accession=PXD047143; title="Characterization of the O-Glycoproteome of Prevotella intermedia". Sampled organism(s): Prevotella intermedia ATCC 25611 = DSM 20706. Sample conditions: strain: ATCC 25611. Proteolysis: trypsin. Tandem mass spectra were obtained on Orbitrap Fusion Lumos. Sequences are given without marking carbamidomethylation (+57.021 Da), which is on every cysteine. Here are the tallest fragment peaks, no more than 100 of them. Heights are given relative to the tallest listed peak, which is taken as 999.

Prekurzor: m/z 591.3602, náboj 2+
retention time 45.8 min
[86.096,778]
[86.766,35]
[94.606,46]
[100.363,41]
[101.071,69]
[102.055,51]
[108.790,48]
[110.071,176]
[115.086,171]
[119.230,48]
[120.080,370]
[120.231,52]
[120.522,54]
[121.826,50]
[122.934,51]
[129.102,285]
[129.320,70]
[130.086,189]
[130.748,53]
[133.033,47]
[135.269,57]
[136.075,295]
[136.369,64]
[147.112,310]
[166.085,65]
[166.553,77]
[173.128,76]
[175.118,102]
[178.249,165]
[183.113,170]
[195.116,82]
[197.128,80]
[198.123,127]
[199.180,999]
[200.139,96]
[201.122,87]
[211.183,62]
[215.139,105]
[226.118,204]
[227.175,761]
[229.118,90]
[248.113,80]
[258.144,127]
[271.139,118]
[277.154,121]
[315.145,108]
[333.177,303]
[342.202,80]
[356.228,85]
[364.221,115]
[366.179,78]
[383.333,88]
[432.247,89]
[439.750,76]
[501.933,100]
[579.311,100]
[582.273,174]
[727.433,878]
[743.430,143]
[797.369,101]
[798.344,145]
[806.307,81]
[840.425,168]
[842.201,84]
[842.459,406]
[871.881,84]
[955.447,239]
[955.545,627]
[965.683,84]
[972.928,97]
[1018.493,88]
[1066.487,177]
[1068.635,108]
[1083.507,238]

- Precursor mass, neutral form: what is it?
  First m/z − 1.00728, then × 2: 1180.706 Da.

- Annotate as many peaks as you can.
  y1 at 175.118, y5 at 727.433, y5 2+ at 364.221, y6 at 842.459, y7 at 955.545, y8 at 1068.635, b2 at 227.175, a2 at 199.180, LID internal at 342.202, imm(L/I) at 86.096

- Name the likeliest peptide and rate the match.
  ILIDRLWPR, highly likely, 90%